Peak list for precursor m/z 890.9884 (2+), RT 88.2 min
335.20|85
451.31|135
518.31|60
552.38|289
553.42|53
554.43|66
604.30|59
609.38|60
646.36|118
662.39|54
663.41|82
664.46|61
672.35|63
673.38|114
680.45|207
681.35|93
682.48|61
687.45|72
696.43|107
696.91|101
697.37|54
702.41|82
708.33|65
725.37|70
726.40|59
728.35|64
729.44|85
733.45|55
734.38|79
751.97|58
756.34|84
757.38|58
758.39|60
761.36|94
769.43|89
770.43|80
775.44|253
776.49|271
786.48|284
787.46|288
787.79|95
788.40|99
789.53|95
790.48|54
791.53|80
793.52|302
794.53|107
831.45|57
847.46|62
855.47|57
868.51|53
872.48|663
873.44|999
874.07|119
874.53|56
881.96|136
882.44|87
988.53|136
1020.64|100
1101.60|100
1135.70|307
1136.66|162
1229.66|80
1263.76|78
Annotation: 451.31 (y1), 552.38 (y2), 794.53 (y4), 1135.70 (y7), 1263.76 (y8), 696.43 (y9++), 518.31 (b4), 646.36 (b5), 1229.66 (b10), 663.41 (y3-H2O), 776.49 (y4-H2O), 687.45 (y9-H2O++), 751.97 (y10-H2O++), 881.96 (parent-H2O++), 553.42 (y2 13C), 1136.66 (y7 13C)
Possible peptides:
1) FLEQQNQVLETK[iTRAQ8plex]: high, 99%
Monoisotopic mass: 1779.9674 Da
Intensity explained: 26%
Stretches of unproven order: F1-E3, N6-V8, L9-E10

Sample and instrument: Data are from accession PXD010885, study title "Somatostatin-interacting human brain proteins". The sample analysed here came from Homo sapiens. The sample: material: brain frontal lobe extract; clinical group: non-dementia postmortem; extract: streptavidin affinity capture eluate with biotinylated somatostatin peptide baits; mixed baits: SST28, SST14, SST14Δ7–10 control. Digested with trypsin. Precursors were fragmented using CID; instrument: Orbitrap Fusion ETD. Expect fragment mass errors of up to 0.5 m/z.